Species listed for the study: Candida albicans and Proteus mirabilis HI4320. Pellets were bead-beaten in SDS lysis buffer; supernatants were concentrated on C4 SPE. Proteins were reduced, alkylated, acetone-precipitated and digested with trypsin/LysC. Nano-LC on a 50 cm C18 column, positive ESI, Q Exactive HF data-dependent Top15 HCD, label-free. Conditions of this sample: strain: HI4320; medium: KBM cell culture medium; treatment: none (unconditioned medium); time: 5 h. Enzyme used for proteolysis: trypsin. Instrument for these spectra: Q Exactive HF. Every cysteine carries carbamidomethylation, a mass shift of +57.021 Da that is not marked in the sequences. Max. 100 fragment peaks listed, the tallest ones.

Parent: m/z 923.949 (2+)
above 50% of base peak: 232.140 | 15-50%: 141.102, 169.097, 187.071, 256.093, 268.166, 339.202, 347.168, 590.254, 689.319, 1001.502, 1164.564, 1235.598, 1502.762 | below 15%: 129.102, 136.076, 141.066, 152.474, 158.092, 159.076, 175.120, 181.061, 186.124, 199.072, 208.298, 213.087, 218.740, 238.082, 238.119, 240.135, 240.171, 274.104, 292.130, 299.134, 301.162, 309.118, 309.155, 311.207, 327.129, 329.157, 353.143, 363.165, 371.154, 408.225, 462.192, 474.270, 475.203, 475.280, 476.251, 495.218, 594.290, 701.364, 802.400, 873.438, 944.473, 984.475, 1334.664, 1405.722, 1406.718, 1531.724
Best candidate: GESAPAVAYGAAIVGADN(+0.98)GR, probability 0.99
Chemical formula: C78H123N23O29
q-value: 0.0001
Species: Proteus mirabilis
Observed mass: 1845.883 Da
Residues whose order the peaks leave open: G1-E2, G15-A16
Peaks accounted for: y2 232.140 | AP internal 169.097 | y3 347.168 | y11 1001.502 | y13 1235.598 | b3-H2O 256.093 | PAV internal 268.166 | y12 1164.564 | APAV internal 339.202 | AP-CO internal 141.102 | y6 590.254 | y16 1502.762 | b2 187.071 | y7 689.319 | b3 274.104 | y9 873.438 | a2 159.076 | b4-H2O 327.129 | APA internal 240.135 | y10 944.473 | y14 1334.664 | y1 175.120 | y8 802.400 | y3-H2O 329.157 | AYGA internal 363.165 | b6-H2O 495.218 | imm. Y 136.076 | y1-NH3 158.092 | b7-H2O 594.290 | y15 isotope 1406.718 | AYG internal 292.130 | y15 1405.722 | y11-NH3 984.475 | y4 462.192